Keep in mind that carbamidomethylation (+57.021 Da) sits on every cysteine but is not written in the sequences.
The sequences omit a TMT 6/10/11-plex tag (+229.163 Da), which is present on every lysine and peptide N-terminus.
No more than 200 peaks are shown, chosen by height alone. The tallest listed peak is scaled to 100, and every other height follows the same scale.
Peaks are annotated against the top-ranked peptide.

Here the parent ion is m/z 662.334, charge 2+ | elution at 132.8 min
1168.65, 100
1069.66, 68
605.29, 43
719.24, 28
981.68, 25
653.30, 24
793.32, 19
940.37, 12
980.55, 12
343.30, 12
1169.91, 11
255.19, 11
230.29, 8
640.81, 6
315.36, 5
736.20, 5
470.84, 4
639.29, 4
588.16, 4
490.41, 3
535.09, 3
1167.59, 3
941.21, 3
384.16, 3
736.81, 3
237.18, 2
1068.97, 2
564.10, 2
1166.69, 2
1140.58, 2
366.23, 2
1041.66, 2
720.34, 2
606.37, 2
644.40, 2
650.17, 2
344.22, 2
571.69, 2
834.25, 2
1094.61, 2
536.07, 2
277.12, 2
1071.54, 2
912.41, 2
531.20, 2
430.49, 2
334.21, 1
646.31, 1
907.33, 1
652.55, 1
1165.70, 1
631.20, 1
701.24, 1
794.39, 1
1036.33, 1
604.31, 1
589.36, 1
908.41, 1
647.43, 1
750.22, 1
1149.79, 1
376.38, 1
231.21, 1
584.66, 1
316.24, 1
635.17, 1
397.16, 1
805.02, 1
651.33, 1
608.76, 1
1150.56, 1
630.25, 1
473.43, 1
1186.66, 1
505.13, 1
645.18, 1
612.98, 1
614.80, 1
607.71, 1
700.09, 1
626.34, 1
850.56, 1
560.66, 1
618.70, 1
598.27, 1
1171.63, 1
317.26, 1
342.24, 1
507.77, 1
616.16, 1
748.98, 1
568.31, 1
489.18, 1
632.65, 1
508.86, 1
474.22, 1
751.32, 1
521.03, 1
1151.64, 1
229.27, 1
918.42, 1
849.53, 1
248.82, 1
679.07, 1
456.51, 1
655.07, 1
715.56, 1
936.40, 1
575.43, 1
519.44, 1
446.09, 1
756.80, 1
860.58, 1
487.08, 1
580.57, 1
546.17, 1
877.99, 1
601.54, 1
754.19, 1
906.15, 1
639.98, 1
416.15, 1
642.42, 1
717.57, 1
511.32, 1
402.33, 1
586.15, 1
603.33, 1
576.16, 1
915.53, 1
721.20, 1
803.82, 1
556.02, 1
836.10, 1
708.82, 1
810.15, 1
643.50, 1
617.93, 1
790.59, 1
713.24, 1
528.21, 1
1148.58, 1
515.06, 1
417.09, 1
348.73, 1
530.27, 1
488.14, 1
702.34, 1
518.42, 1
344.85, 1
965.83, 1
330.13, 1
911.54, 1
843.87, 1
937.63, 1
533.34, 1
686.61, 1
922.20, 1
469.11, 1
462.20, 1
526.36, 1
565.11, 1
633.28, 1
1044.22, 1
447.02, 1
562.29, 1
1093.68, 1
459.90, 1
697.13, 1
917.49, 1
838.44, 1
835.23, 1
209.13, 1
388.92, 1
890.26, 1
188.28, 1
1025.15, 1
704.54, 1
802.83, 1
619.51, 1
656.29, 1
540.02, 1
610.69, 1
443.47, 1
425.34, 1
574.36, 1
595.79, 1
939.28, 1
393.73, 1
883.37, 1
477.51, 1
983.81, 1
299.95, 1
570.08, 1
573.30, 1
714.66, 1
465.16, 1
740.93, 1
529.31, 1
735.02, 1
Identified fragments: 255.19 -> y2 | 384.16 -> y3 | 588.16 -> y5 | 719.24 -> y6 | 981.68 -> y8 | 343.30 -> b1 | 490.41 -> b2 | 605.29 -> b3 | 736.20 -> b4 | 793.32 -> b5 | 940.37 -> b6 | 1069.66 -> b7 | 1168.65 -> b8 | 237.18 -> y2-H2O | 366.23 -> y3-H2O | 315.36 -> a1 | 1041.66 -> a7 | 1140.58 -> a8 | 653.30 -> precursor-H2O²⁺ | 589.36 -> y5 iso1 | 606.37 -> b3 iso1 | 720.34 -> y6 iso1 | 794.39 -> b5 iso1 | 941.21 -> b6 iso1
Peptide candidates: {"LFDMGFEVH": "very strong"}
Calculated monoisotopic mass: 1322.6532 Da
Intensity explained: 68%
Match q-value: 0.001
Protein match: UDP-glucose 6-dehydrogenase (PAPYR_48, A0ABQ8UUQ9)
Species: Paratrimastix pyriformis
Precursor neutral mass: 1322.653 Da
Peptide ends: one end was not made by the enzyme

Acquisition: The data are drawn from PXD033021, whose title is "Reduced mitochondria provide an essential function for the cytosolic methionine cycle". Sample from Paratrimastix pyriformis. Sample conditions: material: cells; tmt channels: differential centrifugation subcellular fractions (LOPIT). The digest was prepared with trypsin. The mass spectrometer used was Orbitrap Fusion, with CID as the fragmentation method. Fragment tolerance: 0.5 m/z.